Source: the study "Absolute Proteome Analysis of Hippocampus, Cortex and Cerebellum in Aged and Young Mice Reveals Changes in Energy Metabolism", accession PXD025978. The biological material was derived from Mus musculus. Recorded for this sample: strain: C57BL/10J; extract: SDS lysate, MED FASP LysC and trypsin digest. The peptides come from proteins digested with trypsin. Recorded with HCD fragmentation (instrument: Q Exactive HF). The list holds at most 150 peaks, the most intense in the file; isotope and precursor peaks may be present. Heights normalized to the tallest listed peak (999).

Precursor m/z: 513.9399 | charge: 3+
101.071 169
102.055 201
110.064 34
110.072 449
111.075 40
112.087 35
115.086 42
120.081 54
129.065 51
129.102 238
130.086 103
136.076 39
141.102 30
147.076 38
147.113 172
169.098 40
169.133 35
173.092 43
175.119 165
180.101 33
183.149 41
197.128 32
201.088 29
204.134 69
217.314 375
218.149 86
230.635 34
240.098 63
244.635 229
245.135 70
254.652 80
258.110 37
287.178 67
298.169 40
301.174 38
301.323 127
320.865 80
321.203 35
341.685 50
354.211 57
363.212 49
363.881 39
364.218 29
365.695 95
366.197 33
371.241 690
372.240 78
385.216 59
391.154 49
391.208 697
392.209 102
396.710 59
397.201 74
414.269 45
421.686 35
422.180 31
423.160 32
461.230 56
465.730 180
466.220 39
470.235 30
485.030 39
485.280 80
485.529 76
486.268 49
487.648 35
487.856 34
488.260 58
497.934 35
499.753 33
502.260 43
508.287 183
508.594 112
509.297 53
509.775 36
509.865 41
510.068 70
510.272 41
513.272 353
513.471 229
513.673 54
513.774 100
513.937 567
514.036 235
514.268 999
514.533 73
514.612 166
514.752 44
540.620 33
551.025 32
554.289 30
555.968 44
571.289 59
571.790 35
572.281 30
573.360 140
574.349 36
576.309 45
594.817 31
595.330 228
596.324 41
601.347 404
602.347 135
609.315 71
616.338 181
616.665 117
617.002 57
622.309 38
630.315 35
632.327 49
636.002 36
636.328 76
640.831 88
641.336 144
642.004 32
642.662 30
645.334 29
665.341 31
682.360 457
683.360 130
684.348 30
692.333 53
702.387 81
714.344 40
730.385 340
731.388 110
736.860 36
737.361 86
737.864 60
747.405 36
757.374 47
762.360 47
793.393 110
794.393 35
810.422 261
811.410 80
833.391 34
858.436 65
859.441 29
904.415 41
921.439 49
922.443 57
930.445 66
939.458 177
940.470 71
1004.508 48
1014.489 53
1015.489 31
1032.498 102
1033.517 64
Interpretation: RSFPIEQSSHPVR
Confidence: secure, 99%
Not ruled out: none close
Precursor error: +1.6 ppm; Cleavages seen: 9 of 12; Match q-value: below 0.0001; Stretches of unproven order: R1-F3, P11-V12
Fragment ions: 175.119 (y1), 371.241 (y3), 254.652 (y4^2+), 595.330 (y5), 298.169 (y5^2+), 682.360 (y6), 341.685 (y6^2+), 810.422 (y7), 939.458 (y8), 470.235 (y8^2+), 391.208 (b3), 488.260 (b4), 244.635 (b4^2+), 601.347 (b5), 301.174 (b5^2+), 730.385 (b6), 365.695 (b6^2+), 858.436 (b7), 1032.498 (b9), 354.211 (y3-NH3), 665.341 (y6-NH3), 793.393 (y7-NH3), 396.710 (y7-H2O^2+), 397.201 (y7-NH3^2+), 921.439 (y8-H2O), 922.443 (y8-NH3), 461.230 (y8-H2O^2+), 1014.489 (b9-H2O), 363.212 (a3), 702.387 (a6), 1004.508 (a9), 513.937 (parent^3+), 169.133 (int. PV-CO), 197.128 (int. PV), 240.098 (int. EQ-H2O), 258.110 (int. EQ), 101.071 (immonium Q), 102.055 (immonium E), 110.072 (immonium H), 112.087 (immonium R-NH3), 120.081 (immonium F), 111.075 (immonium H isotope), 245.135 (b4^2+ isotope), 366.197 (b6^2+ isotope), 372.240 (y3 isotope), 392.209 (b3 isotope), 514.268 (parent^3+ isotope), 602.347 (b5 isotope), 683.360 (y6 isotope), 731.388 (b6 isotope), 794.393 (y7-NH3 isotope), 859.441 (b7 isotope), 1015.489 (b9-H2O isotope)